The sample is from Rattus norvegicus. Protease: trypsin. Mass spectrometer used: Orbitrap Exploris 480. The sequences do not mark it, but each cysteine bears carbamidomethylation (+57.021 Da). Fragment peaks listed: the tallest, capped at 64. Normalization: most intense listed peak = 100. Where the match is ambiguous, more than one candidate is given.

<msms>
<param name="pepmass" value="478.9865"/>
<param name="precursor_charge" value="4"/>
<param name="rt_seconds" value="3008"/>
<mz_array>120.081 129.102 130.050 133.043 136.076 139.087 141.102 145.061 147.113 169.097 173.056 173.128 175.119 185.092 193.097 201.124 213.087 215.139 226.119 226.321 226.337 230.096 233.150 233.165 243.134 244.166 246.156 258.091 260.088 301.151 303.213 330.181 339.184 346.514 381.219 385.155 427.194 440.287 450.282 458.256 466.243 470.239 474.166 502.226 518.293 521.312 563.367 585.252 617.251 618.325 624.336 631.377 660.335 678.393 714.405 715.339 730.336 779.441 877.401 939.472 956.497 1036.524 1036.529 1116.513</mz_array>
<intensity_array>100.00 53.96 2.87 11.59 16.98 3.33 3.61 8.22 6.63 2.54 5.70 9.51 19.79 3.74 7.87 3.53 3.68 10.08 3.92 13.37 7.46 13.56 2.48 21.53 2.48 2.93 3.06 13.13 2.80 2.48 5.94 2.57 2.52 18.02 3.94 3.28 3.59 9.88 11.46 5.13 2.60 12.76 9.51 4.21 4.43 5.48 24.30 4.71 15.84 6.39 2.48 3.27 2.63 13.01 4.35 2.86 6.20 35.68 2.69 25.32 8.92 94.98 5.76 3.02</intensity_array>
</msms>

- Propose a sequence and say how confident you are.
  FLKGDGSGDPCTDLFKR, probability 0.99

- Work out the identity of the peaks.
  imm. F 120.081 | imm. C(cam) 133.043 | internal GS 145.061 | internal GD 173.056 | y1 175.119 | internal DP-28 185.092 | internal DP 213.087 | internal PC-28 230.096 | a2 233.165 | internal PC 258.091 | internal DGS 260.088 | b6-17^2 301.151 | y2 303.213 | y6-18^2 381.219 | y3 450.282 | y7^2 470.239 | internal DPCT 474.166 | y4 563.367 | b6 618.325 | y5 678.393 | y6 779.441 | b9 877.401 | y7 939.472 | y8 1036.524

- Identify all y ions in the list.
  y1, y2, y3, y4, y5, y6, y7 and y8.